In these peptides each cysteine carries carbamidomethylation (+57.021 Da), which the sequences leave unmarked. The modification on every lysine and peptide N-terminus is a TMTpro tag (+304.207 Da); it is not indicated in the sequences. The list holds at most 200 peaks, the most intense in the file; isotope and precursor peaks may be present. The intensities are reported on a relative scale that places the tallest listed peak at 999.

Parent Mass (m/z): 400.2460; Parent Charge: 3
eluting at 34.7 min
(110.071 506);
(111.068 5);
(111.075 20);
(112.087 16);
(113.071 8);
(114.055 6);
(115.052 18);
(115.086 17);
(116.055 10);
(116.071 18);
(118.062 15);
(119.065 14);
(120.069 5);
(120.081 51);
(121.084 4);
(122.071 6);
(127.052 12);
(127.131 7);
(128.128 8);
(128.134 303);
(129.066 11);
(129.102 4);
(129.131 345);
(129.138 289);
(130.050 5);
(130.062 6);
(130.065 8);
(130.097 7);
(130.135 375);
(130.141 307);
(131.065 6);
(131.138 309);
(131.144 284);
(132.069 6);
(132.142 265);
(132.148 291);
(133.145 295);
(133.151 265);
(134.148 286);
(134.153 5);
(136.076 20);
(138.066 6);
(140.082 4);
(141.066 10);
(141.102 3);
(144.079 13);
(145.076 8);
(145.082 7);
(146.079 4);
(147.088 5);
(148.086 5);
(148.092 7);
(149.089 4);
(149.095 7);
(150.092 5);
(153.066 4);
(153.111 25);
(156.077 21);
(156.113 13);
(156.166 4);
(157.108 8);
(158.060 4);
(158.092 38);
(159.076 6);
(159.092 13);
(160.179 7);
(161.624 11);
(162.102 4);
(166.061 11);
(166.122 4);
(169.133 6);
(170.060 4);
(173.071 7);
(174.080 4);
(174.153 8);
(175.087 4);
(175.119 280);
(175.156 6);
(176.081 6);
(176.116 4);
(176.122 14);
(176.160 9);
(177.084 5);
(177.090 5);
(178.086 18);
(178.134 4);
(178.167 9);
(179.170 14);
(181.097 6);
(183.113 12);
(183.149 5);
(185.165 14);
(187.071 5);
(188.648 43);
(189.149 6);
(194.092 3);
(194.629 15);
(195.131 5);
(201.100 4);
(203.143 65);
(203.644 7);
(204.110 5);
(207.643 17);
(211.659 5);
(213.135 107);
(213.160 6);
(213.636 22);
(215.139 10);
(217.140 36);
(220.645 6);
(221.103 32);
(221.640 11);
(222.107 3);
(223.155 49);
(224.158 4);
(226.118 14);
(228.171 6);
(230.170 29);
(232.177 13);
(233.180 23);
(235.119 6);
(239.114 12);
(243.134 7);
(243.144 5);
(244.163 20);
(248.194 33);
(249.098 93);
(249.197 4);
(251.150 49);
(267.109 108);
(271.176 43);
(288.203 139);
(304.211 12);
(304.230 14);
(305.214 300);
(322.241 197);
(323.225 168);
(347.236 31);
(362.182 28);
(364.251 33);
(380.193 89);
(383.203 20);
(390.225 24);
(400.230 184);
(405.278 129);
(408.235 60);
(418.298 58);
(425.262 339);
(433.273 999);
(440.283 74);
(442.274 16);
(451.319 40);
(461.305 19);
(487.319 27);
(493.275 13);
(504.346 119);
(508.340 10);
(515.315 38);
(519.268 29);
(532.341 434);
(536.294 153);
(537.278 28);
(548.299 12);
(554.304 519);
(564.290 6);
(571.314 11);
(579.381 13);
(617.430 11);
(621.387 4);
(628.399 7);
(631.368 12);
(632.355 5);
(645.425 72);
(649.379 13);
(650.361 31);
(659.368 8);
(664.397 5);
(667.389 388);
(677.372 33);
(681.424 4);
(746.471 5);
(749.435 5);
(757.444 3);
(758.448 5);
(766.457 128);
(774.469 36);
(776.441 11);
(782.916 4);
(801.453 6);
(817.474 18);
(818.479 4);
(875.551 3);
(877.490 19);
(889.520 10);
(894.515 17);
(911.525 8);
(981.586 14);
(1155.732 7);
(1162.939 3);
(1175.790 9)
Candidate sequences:
1) QVLEHIR: 0.99
Precursor mass error: +0.6 ppm
Backbone bonds with an ion: 6 of 6
Organism: Rattus norvegicus
Precursor neutral mass: 1197.716 Da
Stretches of unproven order: none
Labelled peaks: y1 175.119, y2 288.203, y3 425.262, y3 2+ 213.135, y4 554.304, y5 667.389, y6 766.457, b1 433.273, b2 532.341, b3 645.425, b4 774.469, b5 911.525, y1-H2O 157.108, y1-NH3 158.092, y2-NH3 271.176, y3-NH3 408.235, y4-H2O 536.294, y4-NH3 537.278, y5-H2O 649.379, y5-NH3 650.361, y6-NH3 749.435, b2-NH3 515.315, b3-NH3 628.399, b4-NH3 757.444, a1 405.278, a2 504.346, a3 617.430, a4 746.471, internal VL-CO 185.165, internal VL 213.160, internal LE-CO 215.139, internal HI-CO 223.155, internal EH-CO 239.114, internal LE 243.134, internal EH-H2O 249.098, internal HI 251.150, internal EH 267.109, internal LEH-H2O 362.182, internal LEH 380.193, internal LEHI 493.275, immonium H 110.071, immonium R-NH3 112.087, whole tag 305.214, tag reporter 127.131, tag reporter 128.128, tag reporter 128.134, tag reporter 129.131, tag reporter 129.138, tag reporter 130.135, tag reporter 130.141, tag reporter 131.138, tag reporter 131.144, tag reporter 132.142, tag reporter 132.148, tag reporter 133.145, tag reporter 133.151, tag reporter 134.148, tag reporter 134.153, immonium H M+1 111.075, y3 2+ M+1 213.636, internal HI-CO M+1 224.158

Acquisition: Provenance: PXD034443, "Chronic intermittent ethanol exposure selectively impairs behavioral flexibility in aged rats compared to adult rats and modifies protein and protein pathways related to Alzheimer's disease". Biological source: Rattus norvegicus. Recorded for this sample: material: hippocampus; time: aged (70 weeks old at start); tmt mix: ethanol gavage and water gavage rats; fraction: 2. The peptides result from digestion with trypsin. These spectra were measured on Q Exactive HF.